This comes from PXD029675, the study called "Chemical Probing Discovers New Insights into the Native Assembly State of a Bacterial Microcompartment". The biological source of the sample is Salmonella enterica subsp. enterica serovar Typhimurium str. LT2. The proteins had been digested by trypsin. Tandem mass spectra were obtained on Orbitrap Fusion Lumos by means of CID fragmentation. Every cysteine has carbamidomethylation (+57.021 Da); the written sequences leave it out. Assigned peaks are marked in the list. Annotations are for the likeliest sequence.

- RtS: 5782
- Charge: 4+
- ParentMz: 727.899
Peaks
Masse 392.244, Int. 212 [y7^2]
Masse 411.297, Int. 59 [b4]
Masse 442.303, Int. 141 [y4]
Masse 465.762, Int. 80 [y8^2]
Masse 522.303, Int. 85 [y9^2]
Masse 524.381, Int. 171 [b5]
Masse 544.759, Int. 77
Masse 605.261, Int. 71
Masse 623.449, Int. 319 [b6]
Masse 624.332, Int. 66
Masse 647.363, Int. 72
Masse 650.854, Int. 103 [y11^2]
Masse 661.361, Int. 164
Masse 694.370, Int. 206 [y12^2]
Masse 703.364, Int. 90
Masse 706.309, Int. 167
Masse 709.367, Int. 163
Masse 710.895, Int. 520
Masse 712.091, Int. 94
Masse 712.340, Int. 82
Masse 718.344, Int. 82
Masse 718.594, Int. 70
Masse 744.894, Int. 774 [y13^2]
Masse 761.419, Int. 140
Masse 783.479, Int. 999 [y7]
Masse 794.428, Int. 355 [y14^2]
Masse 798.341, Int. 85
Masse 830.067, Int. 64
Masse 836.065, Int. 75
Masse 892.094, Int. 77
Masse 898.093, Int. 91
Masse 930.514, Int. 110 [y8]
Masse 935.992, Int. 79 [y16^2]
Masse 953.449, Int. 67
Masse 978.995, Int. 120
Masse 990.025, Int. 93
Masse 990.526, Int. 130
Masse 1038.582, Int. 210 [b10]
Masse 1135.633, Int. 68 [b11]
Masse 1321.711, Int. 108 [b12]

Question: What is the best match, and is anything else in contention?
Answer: LLIALVNADDPWVTSEQLM[Oxidation]PMLPVVK, probability 90%

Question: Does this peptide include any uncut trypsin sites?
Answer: Zero.

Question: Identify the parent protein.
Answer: Propanal dehydrogenase (CoA-propanoylating) (pduP, Q9XDN1, Salmonella typhimurium), residues 344 to 369 (not unique: other genes encoding it, 8).

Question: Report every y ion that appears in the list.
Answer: y4, y7, y8, y9, y11, y12, y13, y14 and y16.

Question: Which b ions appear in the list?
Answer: b4, b5, b6, b10, b11 and b12.